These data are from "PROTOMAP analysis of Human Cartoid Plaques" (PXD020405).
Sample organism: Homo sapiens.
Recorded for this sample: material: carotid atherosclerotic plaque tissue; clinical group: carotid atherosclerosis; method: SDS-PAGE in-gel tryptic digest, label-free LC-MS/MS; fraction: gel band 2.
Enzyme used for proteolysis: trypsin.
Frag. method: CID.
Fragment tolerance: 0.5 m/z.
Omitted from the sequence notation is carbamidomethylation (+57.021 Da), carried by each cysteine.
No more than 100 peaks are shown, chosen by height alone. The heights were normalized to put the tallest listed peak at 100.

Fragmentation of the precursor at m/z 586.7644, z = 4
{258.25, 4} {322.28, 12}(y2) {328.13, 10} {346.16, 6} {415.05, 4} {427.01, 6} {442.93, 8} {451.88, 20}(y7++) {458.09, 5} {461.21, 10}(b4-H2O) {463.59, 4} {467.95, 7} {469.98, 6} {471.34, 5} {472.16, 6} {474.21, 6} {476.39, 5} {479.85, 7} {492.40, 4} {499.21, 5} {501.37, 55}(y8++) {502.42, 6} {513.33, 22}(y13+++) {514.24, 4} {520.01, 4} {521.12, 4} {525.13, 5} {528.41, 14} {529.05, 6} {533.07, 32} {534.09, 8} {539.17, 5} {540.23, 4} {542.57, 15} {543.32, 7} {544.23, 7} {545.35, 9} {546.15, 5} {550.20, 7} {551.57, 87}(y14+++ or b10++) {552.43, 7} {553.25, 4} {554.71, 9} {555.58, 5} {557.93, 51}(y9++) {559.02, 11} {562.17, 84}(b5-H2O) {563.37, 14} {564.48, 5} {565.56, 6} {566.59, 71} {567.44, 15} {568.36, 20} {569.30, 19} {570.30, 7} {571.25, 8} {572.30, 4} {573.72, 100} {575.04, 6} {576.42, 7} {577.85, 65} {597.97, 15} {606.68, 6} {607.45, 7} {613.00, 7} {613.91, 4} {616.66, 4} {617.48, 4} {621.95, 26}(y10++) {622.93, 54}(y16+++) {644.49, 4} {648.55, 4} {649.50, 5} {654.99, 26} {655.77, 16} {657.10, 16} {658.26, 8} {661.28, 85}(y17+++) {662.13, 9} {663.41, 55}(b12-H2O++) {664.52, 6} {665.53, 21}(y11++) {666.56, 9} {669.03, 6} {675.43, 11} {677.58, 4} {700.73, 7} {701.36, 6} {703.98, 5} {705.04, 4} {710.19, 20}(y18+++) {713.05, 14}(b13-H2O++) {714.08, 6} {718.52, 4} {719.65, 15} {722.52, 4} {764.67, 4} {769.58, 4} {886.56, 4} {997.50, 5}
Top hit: ESM[+15.9949]DTINHASQLVEQAHDM[+15.9949]R, probability 98%
Modified residues: oxidation on M3 and oxidation on M19
Precursor mass error: +2.8 ppm
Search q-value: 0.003
From protein: Laminin subunit alpha-4 (LAMA4, Q16363)
Stretches of unproven order: E1-S2, T5-N7, H8-A9, E14-D18, M19-R20